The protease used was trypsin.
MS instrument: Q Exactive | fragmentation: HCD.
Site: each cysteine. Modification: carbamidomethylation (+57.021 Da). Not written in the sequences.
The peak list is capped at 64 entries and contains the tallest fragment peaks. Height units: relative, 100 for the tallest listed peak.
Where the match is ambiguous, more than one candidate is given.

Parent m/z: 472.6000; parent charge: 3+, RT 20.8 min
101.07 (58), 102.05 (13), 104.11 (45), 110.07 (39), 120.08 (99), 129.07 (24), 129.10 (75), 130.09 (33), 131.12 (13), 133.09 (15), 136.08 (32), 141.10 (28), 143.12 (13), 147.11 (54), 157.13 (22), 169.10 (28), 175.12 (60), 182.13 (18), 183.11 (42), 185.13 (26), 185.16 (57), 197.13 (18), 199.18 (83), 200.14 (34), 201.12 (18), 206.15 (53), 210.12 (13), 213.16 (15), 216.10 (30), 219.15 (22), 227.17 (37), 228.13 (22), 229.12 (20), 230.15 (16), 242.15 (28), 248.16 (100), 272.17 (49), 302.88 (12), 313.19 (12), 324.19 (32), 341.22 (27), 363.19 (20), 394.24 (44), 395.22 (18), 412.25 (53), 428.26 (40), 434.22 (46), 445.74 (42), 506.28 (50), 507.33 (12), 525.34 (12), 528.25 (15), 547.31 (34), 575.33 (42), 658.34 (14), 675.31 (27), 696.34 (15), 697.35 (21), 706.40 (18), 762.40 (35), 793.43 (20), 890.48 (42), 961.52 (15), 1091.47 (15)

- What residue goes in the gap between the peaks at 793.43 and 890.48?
  The two peaks differ by 97.05; this matches proline (P), residue mass 97.05.

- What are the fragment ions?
  175.12 y1; 272.17 y2; 506.28 y4; 706.40 y6; 793.43 y7; 890.48 y8; 445.74 y8^2; 961.52 y9; 227.17 b2; 199.18 a2; 110.07 imm H

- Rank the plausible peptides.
  1. LIMPAPSSLPHPR [99%]
Probable second peptide in the scan: QVLALQSQLADTK [z=3] - 147.11 y1; 228.13 b2; 248.16 y2; 341.22 b3; 363.19 y3; 412.25 b4; 434.22 y4; 525.34 b5; 547.31 y5; 762.40 y7